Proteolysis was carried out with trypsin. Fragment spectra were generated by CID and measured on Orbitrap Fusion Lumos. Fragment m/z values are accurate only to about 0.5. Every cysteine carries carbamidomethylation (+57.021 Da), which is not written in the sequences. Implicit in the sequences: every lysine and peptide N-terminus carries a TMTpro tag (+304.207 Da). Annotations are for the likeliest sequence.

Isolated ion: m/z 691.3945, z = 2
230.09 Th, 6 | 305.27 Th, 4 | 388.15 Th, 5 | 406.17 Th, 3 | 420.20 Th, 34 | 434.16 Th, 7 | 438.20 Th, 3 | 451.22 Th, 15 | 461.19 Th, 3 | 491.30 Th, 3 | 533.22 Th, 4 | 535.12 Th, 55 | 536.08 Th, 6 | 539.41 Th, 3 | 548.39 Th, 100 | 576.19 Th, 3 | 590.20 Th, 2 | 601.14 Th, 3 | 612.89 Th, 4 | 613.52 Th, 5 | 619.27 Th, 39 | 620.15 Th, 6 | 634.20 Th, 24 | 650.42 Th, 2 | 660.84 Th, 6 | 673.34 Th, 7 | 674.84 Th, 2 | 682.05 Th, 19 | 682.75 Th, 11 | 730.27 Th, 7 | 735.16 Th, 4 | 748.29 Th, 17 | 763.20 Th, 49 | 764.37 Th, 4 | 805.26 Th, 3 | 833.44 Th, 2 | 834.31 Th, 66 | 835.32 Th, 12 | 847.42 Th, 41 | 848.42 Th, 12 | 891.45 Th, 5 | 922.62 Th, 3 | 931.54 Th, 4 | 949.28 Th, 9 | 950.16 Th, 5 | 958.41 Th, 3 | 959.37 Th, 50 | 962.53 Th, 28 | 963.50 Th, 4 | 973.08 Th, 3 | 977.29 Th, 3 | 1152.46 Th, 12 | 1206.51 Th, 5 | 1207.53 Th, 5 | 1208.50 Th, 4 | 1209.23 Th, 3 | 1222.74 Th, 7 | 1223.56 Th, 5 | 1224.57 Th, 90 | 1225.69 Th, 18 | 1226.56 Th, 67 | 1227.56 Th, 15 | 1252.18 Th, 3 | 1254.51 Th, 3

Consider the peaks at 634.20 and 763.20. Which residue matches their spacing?
Peak-to-peak difference 129.00; matches glutamate (E), residue mass 129.04.

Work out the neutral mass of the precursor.
The expression (m/z − 1.00728) × 2 evaluates to 1380.774 Da.

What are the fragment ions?
b(1) (420.20), y(1)-NH3 (434.16), y(1) (451.22), b(2) (535.12), b(2) isotope (536.08), y(2) (548.39), y(3) (619.27), y(3) isotope (620.15), b(3) (634.20), parent-H2O++ (682.05), y(4)-H2O (730.27), y(4) (748.29), b(4) (763.20), b(4) isotope (764.37), b(5) (834.31), b(5) isotope (835.32), y(5) (847.42), y(5) isotope (848.42), y(6) (962.53), y(6) isotope (963.50)

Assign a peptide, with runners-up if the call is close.
1) DDVEAPK (confidence 0.99)